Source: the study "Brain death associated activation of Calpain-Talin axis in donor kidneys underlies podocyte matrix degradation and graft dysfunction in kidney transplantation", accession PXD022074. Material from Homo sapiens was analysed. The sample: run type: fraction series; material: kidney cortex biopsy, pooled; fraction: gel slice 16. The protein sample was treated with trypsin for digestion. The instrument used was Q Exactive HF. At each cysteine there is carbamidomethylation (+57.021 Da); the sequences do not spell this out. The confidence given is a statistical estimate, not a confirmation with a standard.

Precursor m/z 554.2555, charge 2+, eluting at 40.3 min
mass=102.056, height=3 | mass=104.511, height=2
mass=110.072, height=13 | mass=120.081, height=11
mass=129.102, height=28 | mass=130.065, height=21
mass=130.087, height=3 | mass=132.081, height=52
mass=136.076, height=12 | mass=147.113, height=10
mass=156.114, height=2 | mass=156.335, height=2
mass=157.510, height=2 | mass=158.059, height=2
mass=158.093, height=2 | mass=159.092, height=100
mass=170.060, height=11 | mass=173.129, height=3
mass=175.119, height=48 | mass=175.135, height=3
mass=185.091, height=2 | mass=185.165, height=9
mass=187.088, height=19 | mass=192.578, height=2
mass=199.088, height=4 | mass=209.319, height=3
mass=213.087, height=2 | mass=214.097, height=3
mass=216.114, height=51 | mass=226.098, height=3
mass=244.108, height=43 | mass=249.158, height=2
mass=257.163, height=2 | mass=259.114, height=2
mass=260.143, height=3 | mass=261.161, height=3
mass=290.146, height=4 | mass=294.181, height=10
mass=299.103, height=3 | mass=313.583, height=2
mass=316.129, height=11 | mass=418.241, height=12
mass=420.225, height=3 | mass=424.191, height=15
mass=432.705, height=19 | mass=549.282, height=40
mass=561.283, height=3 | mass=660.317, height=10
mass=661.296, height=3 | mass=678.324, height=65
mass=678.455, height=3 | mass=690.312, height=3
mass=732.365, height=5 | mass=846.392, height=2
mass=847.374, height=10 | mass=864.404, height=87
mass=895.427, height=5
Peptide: GWWEMKDR
Reliability: 0.99
Mods: none; Chemical formula: C50H70N14O13S; Mass error: -0.3 ppm; Bonds covered: 6 of 7; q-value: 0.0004; Source protein: Sulfotransferase 1C2 (SULT1C2, O00338); Residues: 179-186; Residues the ladder does not order: G1-W2
Peak annotations:
102.056,imm E
158.093,y1-NH3
159.092,imm W
175.119,y1
216.114,a2
226.098,b2-H2O
244.108,b2
260.143,int(MK)
290.146,y2
316.129,int(WE)
418.241,y3
424.191,y6-NH3++
432.705,y6++
549.282,y4
660.317,y5-H2O
661.296,y5-NH3
678.324,y5
846.392,y6-H2O
847.374,y6-NH3
864.404,y6